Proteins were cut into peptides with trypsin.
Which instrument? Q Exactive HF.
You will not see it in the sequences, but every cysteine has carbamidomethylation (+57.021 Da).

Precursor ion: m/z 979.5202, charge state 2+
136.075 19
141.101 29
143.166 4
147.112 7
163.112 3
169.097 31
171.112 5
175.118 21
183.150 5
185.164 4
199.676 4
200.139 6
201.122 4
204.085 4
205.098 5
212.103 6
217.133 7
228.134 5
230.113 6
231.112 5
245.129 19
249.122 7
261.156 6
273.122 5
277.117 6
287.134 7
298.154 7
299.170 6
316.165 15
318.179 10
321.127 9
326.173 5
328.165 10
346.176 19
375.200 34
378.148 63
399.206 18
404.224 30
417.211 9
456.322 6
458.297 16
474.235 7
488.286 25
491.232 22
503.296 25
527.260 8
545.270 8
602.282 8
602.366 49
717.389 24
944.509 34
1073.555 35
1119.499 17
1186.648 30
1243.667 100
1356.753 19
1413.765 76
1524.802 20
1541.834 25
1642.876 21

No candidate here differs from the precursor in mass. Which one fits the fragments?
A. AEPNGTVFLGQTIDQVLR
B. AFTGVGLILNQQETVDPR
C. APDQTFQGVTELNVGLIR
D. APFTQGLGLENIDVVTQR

Answer D: APFTQGLGLENIDVVTQR. For the b and y ions, the match counts are 1 for A, 1 for B, 2 for C and 18 for D.

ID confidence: 99%
Ions assigned:
| m/z | ion |
|---|---|
| 175.118 | y1 |
| 404.224 | y3 |
| 503.296 | y4 |
| 602.366 | y5 |
| 717.389 | y6 |
| 944.509 | y8 |
| 1073.555 | y9 |
| 1186.648 | y10 |
| 1243.667 | y11 |
| 1356.753 | y12 |
| 1413.765 | y13 |
| 1541.834 | y14 |
| 1642.876 | y15 |
| 169.097 | b2 |
| 316.165 | b3 |
| 417.211 | b4 |
| 545.270 | b5 |
| 602.282 | b6 |
| 1524.802 | y14-17 |
| 298.154 | b3-18 |
| 399.206 | b4-18 |
| 527.260 | b5-18 |
| 141.101 | a2 |
| 171.112 | int. GL |
| 200.139 | int. NI-28 |
| 201.122 | int. VT |
| 212.103 | int. TQ-18 |
| 217.133 | int. PF-28 |
| 228.134 | int. NI |
| 230.113 | int. TQ |
| 231.112 | int. FT-18 |
| 245.129 | int. PF |
| 249.122 | int. FT |
| 287.134 | int. TQG |
| 299.170 | int. QGL |
| 328.165 | int. PFT-18 |
| 346.176 | int. PFT |
| 474.235 | int. PFTQ |